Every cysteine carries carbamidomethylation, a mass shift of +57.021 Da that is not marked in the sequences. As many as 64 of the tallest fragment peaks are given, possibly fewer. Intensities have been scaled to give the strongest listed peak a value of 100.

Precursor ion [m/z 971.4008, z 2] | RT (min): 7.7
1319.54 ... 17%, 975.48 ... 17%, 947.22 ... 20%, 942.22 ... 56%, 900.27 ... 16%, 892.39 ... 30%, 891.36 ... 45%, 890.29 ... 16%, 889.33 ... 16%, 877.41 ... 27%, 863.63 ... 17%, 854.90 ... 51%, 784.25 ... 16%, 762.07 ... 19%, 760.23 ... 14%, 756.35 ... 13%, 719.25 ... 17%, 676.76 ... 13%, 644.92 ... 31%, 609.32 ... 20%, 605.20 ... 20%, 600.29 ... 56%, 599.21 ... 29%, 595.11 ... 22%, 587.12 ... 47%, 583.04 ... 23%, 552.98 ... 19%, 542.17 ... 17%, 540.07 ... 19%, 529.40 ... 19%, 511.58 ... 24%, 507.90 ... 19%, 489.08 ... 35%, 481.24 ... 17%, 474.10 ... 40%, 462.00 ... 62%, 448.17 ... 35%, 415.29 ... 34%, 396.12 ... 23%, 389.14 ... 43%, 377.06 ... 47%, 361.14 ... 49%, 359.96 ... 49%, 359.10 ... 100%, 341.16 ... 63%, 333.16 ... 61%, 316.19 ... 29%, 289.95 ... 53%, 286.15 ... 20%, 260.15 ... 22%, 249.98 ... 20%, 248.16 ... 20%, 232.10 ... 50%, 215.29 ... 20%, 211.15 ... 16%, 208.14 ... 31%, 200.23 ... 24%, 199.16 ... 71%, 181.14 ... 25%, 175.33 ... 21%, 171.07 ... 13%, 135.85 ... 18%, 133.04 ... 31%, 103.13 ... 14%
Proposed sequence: ESCEVALDM[Oxidation]YEHETGR 0.99
Formula: C78H120N22O32S2
Calculated monoisotopic mass: 1940.7880 Da
Precursor neutral mass: 1940.787 Da
Order not shown by the fragments: E1-S2, A6-M9, Y10-E11, H12-E13, G15-R16
Identified fragments: 232.10: y2, 316.19: y3-NH3, 333.16: y3, 359.10: b3-H2O, 377.06: b3, 587.12: b5-H2O, 599.21: y5, 605.20: b5, 719.25: y12++, 863.63: y14++, 891.36: y7, 892.39: y7 isotope, 1319.54: y11-H2O

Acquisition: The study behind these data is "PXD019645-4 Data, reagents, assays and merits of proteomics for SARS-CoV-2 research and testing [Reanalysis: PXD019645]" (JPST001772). Digestion was done with trypsin. Instrument for these spectra: Orbitrap Fusion Lumos. Low-resolution MS/MS; allow 0.5 m/z on fragment masses.